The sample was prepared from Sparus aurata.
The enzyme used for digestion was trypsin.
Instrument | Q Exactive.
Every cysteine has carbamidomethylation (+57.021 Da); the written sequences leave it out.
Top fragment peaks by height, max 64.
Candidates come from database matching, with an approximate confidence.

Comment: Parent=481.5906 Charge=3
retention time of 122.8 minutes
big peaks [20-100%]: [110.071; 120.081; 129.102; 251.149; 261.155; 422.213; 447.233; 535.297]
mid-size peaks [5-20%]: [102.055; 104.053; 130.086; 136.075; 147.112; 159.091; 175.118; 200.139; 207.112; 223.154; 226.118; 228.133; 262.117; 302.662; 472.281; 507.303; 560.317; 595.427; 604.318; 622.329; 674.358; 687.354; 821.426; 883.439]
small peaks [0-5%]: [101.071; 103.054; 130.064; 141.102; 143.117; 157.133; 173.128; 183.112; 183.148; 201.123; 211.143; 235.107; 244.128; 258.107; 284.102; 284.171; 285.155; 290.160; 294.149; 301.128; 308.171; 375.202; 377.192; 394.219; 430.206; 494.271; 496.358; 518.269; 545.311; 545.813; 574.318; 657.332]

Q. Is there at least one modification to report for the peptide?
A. No modification to report.

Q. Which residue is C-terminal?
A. Residue: lysine (K).

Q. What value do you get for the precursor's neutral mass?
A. That works out to 1441.750 Da: (m/z − 1.00728) × 3.

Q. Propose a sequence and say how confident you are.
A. HLGNLSFNIWNK [99%]

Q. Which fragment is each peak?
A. 110.07 Imm-H, 120.08 Imm-F, 129.10 y1-H2O, 130.09 y1-NH3, 147.11 y1, 159.09 Imm-W, 173.13 LS-CO internal, 183.11 LS-H2O internal, 200.14 NL-CO internal, 201.12 LS internal, 207.11 SF-CO internal, 223.15 a2, 228.13 NL internal, 235.11 SF internal, 244.13 y2-NH3, 251.15 b2, 261.16 y2, 262.12 FN internal, 285.16 LGN internal, 290.16 b3-H2O, 301.13 WN internal, 302.66 b6-H2O²⁺, 308.17 b3, 375.20 FNI internal, 394.22 a4, 422.21 b4, 430.21 y3-NH3, 447.23 y3, 507.30 a5, 518.27 b5-NH3, 535.30 b5, 560.32 y4, 604.32 b6-H2O, 622.33 b6, 657.33 y5-NH3, 674.36 y5, 821.43 y6, 883.44 b8

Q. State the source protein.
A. Uncharacterized protein (A0A671W979), residues 367 to 378; number of other genes with the same peptide: 37.

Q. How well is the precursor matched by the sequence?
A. The m/z should be 481.5895 in theory, so the error is +2.3 ppm.